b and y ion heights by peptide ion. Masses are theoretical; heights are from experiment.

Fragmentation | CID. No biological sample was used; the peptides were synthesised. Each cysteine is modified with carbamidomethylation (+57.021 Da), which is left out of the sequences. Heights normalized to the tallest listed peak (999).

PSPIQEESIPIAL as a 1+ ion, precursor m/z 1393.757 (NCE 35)
-----
1. 1262.663/333 b12
2. 1209.672/28 y11
3. 1191.626/250 b11
4. 1078.542/42 b10
5. 981.489/999 b9
6. 868.405/166 b8
7. 781.373/416 b7
8. 652.330/139 b6
9. 523.287/83 b5
-----

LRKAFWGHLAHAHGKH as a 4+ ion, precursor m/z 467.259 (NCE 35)
-----
1. 791.929/20 b14^2
2. 763.418/40 b13^2
3. 694.889/40 b12^2
4. 659.370/50 b11^2
5. 625.818/20 y11^2
6. 616.393/10 b5
7. 590.841/50 b10^2
8. 570.987/999 b15^3
9. 555.322/50 b9^2
10. 549.289/20 y5
11. 532.779/50 y10^2
12. 528.288/50 b14^3
13. 509.281/30 b13^3
14. 504.268/20 y9^2
15. 498.780/50 b8^2
16. 478.252/10 y4
17. 439.916/40 b11^3
18. 435.738/20 y8^2
19. 430.250/40 b7^2
20. 417.548/10 y11^3
21. 401.740/10 b6^2
22. 379.196/20 y7^2
23. 336.514/10 y9^3
24. 275.148/10 y5^2
25. 156.077/80 y1
-----

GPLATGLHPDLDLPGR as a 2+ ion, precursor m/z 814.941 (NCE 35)
-----
1. 1474.801/10 y14
2. 1454.764/20 b15
3. 1361.717/40 y13
4. 1300.690/170 b13
5. 1290.680/90 y12
6. 1189.632/150 y11
7. 1187.605/579 b12
8. 1132.611/70 y10
9. 1072.579/40 b11
10. 1019.527/519 y9
11. 959.495/110 b10
12. 882.468/999 y8
13. 844.468/10 b9
14. 786.431/120 y15^2
15. 785.415/70 y7
16. 747.415/619 b8
17. 737.904/60 y14^2
18. 681.362/170 y13^2
19. 670.388/180 y6
20. 650.848/10 b13^2
21. 645.844/110 y12^2
22. 610.356/60 b7
23. 595.320/40 y11^2
24. 557.304/50 y5
25. 510.267/30 y9^2
26. 497.272/30 b6
27. 480.251/20 b10^2
28. 442.277/619 y4
29. 440.250/30 b5
30. 422.737/20 b9^2
31. 339.203/10 b4
32. 329.193/100 y3
33. 268.166/20 b3
-----

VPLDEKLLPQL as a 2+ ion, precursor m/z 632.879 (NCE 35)
-----
1. 1165.683/20 y10
2. 1068.630/170 y9
3. 1005.598/30 b9
4. 955.546/140 y8
5. 908.545/999 b8
6. 840.519/100 y7
7. 795.461/80 b7
8. 711.476/40 y6
9. 682.377/30 b6
10. 583.381/859 y5
11. 567.332/280 b10^2
12. 554.282/40 b5
13. 503.303/40 b9^2
14. 470.297/80 y4
15. 454.776/30 b8^2
16. 425.239/60 b4
17. 357.213/789 y3
18. 310.213/20 b3
19. 260.160/30 y2
20. 197.128/20 b2
-----

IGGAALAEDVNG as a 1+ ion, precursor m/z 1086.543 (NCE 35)
-----
1. 1011.511/599 b11
2. 973.458/20 y11
3. 916.437/50 y10
4. 897.468/999 b10
5. 798.399/370 b9
6. 788.378/50 y8
7. 717.341/70 y7
8. 683.372/200 b8
9. 604.257/80 y6
10. 554.330/80 b7
11. 483.293/90 b6
12. 370.208/50 b5
-----

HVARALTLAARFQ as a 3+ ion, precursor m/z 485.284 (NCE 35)
-----
1. 862.526/20 b8
2. 806.452/50 y7
3. 749.442/60 b7
4. 705.404/130 y6
5. 658.893/509 y12^2
6. 654.388/160 b12^2
7. 648.394/40 b6
8. 609.359/779 y11^2
9. 592.320/280 y5
10. 580.854/60 b11^2
11. 573.841/20 y10^2
12. 535.310/10 b5
13. 521.283/180 y4
14. 502.804/20 b10^2
15. 467.285/999 b9^2
16. 464.273/70 b4
17. 460.272/50 y8^2
18. 450.246/60 y3
19. 431.767/180 b8^2
20. 403.730/10 y7^2
21. 375.224/160 b7^2
22. 353.206/60 y6^2
23. 324.701/90 b6^2
24. 296.664/20 y5^2
25. 294.145/10 y2
26. 268.159/20 b5^2
27. 237.135/130 b2
28. 232.640/20 b4^2
29. 147.076/20 y1
-----

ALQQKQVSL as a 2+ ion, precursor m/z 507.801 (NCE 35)
-----
1. 883.500/90 b8
2. 830.473/150 y7
3. 796.468/999 b7
4. 702.414/300 y6
5. 697.399/130 b6
6. 574.356/180 y5
7. 569.341/60 b5
8. 472.282/50 y8^2
9. 446.261/60 y4
10. 442.253/500 b8^2
11. 441.246/110 b4
12. 415.740/659 y7^2
13. 398.737/180 b7^2
14. 349.203/20 b6^2
15. 318.202/50 y3
16. 313.187/120 b3
17. 219.134/559 y2
18. 185.128/70 b2
-----